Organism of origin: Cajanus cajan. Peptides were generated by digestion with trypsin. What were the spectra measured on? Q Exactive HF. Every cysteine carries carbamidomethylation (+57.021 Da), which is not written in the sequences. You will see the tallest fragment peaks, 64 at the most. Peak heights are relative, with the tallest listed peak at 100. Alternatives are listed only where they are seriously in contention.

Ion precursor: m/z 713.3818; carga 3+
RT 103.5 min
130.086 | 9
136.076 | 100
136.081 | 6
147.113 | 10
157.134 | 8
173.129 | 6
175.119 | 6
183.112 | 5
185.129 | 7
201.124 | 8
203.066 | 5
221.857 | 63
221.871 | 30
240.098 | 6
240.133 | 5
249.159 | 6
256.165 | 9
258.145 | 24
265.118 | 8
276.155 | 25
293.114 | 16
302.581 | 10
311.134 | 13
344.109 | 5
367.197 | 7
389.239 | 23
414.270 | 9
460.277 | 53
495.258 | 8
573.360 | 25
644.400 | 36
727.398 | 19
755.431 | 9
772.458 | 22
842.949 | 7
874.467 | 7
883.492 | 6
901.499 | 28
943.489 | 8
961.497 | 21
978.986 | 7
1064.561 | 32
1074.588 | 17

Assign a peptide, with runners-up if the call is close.
LGKLEDAFSLYEQAIAIEK, near certain, 99%

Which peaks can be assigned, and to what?
130.09: y1-NH3; 136.08: imm(Y); 147.11: y1; 157.13: internal AI-CO; 173.13: internal SL-CO; 183.11: internal SL-H2O; 185.13: internal AI; 201.12: internal SL; 256.17: internal AIA; 258.15: y2-H2O; 265.12: internal YE-CO; 276.16: y2; 293.11: internal YE; 389.24: y3; 460.28: y4; 573.36: y5; 644.40: y6; 727.40: b7; 755.43: y7-NH3; 772.46: y7; 874.47: b8; 883.49: y8-H2O; 901.50: y8; 943.49: b9-H2O; 961.50: b9; 1064.56: y9; 1074.59: b10

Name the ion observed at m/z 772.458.
The ion y7 gives the peak at m/z 772.458; it corresponds to the last 7 residues (QAIAIEK), charge 1+.